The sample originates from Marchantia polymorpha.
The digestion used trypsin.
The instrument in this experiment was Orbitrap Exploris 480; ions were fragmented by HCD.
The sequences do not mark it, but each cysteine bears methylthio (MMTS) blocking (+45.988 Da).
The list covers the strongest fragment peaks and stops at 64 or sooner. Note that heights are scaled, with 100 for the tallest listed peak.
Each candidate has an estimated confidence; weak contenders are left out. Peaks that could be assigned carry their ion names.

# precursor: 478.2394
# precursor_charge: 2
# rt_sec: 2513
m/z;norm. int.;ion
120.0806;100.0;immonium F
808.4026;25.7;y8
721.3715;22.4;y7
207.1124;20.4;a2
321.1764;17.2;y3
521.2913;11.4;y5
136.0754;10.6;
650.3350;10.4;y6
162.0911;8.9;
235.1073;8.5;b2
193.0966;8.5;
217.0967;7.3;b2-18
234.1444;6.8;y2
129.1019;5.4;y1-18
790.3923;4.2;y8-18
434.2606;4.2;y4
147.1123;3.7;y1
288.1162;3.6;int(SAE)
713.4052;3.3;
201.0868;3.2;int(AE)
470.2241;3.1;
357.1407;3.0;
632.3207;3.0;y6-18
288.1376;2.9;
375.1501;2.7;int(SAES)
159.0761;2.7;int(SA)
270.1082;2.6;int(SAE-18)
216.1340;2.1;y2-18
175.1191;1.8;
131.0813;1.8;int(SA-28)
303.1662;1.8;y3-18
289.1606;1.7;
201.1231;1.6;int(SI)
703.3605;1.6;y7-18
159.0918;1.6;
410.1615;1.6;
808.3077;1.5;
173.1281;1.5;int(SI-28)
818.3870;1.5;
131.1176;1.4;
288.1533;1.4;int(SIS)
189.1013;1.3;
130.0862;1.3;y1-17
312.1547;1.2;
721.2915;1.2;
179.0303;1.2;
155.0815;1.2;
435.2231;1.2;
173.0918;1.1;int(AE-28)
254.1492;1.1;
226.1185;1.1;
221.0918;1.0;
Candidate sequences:
* FSAESISSK, probability 99%
Elemental formula: C41H66N10O16
Calculated monoisotopic mass: 954.4658 Da
Intensity explained: 82%
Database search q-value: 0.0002
Precursor neutral mass: 954.464 Da
Order taken from the database: none